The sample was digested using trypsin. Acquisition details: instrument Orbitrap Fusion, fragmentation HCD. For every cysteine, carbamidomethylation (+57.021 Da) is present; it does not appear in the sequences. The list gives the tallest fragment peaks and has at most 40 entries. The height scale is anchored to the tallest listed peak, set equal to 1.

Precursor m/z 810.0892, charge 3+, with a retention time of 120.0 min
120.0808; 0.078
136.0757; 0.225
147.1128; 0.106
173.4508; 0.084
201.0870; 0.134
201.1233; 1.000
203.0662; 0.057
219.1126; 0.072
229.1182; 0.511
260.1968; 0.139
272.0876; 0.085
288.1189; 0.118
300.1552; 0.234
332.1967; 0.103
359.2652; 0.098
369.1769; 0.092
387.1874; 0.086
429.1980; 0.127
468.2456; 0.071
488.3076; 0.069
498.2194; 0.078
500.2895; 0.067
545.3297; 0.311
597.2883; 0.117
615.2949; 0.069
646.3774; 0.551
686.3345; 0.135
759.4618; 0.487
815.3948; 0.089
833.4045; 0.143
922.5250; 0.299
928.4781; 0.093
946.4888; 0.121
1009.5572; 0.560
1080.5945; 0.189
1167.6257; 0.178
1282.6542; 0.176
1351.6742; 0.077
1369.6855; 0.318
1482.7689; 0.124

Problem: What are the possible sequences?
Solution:
- DIAESVAFLLSDSASYITGEVLK, 0.99

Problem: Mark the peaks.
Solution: 120.0808 imm F | 136.0757 imm Y | 147.1128 y1 | 201.0870 internal-AE | 201.1233 a2 | 203.0662 internal-SD | 219.1126 internal-AF | 229.1182 b2 | 260.1968 y2 | 288.1189 internal-AES | 300.1552 b3 | 332.1967 internal-AFL | 359.2652 y3 | 387.1874 internal-AESV | 429.1980 b4 | 488.3076 y4 | 498.2194 b5-H2O | 545.3297 y5 | 597.2883 b6-H2O | 615.2949 b6 | 646.3774 y6 | 686.3345 b7 | 759.4618 y7 | 815.3948 b8-H2O | 833.4045 b8 | 922.5250 y8 | 928.4781 b9-H2O | 946.4888 b9 | 1009.5572 y9 | 1080.5945 y10 | 1167.6257 y11 | 1282.6542 y12 | 1351.6742 y13-H2O | 1369.6855 y13 | 1482.7689 y14

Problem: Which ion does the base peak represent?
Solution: m/z 201.1233 is labelled a2, which refers to the first 2 residues (DI), charge 1+, minus CO.